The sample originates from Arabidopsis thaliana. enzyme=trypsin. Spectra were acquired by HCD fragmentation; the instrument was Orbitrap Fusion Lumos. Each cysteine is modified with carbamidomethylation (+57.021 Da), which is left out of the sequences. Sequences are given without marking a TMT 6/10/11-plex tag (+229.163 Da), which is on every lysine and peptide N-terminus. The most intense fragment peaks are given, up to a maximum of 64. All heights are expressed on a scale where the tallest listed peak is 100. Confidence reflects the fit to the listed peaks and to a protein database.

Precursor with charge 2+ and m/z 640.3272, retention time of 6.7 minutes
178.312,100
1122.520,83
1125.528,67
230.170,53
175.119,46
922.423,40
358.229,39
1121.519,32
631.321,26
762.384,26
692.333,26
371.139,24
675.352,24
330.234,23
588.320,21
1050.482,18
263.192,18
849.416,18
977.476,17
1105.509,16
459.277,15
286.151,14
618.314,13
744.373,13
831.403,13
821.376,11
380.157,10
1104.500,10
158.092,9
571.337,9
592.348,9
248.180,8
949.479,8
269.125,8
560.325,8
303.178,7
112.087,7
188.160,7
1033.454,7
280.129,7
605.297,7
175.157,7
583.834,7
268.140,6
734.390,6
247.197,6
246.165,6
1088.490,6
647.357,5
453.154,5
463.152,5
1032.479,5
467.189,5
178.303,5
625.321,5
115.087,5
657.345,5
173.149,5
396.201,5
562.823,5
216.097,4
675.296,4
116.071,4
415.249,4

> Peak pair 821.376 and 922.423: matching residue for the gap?
The peaks are 101.047 apart, matching threonine (T) with residue mass 101.048.

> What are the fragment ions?
230.170 is intact tag | 175.119 is y1 | 922.423 is y8 | 358.229 is b1 | 631.321 is precursor-H2O++ | 762.384 is b5 | 692.333 is y6 | 675.352 is b4 | 330.234 is a1 | 588.320 is b3 | 849.416 is b6 | 977.476 is b7 | 459.277 is b2 | 286.151 is y2-NH3 | 744.373 is b5-H2O | 831.403 is b6-H2O | 821.376 is y7 | 158.092 is y1-NH3 | 949.479 is a7 | 560.325 is a3 | 303.178 is y2 | 112.087 is Imm-R-NH3 | 605.297 is y5 | 734.390 is a5 | 647.357 is a4 | 657.345 is b4-H2O | 216.097 is internal SQ

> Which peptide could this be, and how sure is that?
  QTESSSQQR 99%

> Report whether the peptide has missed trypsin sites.
The peptide contains none.